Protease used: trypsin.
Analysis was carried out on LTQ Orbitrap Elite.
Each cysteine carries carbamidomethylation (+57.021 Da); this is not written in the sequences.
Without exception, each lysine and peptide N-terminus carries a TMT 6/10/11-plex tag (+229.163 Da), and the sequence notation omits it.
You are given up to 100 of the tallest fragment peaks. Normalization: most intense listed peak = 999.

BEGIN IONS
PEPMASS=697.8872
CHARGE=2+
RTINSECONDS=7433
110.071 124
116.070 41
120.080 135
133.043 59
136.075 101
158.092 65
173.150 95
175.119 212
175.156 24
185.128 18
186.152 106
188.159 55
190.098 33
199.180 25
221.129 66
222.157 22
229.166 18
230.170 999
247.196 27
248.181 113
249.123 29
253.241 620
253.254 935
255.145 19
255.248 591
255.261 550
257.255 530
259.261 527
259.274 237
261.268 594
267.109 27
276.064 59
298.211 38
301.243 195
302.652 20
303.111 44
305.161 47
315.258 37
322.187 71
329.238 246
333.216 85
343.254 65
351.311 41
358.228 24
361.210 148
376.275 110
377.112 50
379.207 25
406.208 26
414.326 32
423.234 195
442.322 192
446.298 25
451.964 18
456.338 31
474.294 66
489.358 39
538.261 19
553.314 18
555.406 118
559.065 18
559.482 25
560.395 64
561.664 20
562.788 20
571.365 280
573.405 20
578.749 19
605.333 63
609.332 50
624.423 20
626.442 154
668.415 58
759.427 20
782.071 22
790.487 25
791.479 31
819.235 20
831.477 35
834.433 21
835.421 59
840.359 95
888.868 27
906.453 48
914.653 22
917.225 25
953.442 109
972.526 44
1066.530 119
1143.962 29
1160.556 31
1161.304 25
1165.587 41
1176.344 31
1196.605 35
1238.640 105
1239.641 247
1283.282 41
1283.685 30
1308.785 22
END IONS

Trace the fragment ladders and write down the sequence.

Precursor m/z = 697.8872, charge = 2+, neutral mass = 1393.760 Da.

y ions read from the C-terminal end; the starting point is water plus a proton (19.018):
y1 175.119: +156.101 = R
y2 322.187: +147.068 = F
y3 423.234: +101.047 = T
y4 538.261: +115.027 = D
y? 840.359: +302.098 = a gap of unknown composition
y? 953.442: +113.083 = L/I
y? 1066.530: +113.088 = L/I
Between the last y ion and the whole peptide (MH+): 328.24 = V with the terminal +229.16

b series from the N-terminal end, starting value H+ (1.007):
b1 329.238: +328.231 = V with the terminal +229.16
b2 442.322: +113.084 = L/I
b3 555.406: +113.084 = L/I
b4 626.442: +71.036 = A

Between the cleavages of b 626.442 and y 538.261, by the precursor mass: 231.07 = perhaps A + C(+57.02) (order unknown)

That gives VLLA<231.07>DTFR; these steps do not settle the rest. Any L could be I.

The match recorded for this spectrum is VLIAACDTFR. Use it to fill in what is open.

The gap of 231.07 is AC[Carbamidomethyl], calculated 231.068.
The whole peptide comes to 1393.759 Da, against 1393.760 measured.

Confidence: secure, 99%
Marked peaks: {"F immonium": 120.080, "C(cam) immonium": 133.043, "y1-NH3": 158.092, "y1": 175.119, "whole tag": 230.170, "a1": 301.243, "y2-NH3": 305.161, "y2": 322.187, "b1": 329.238, "y3-NH3": 406.208, "a2": 414.326, "y3": 423.234, "b2": 442.322, "y4": 538.261, "b3": 555.406, "b4": 626.442, "y7": 840.359, "y8": 953.442, "y9": 1066.530}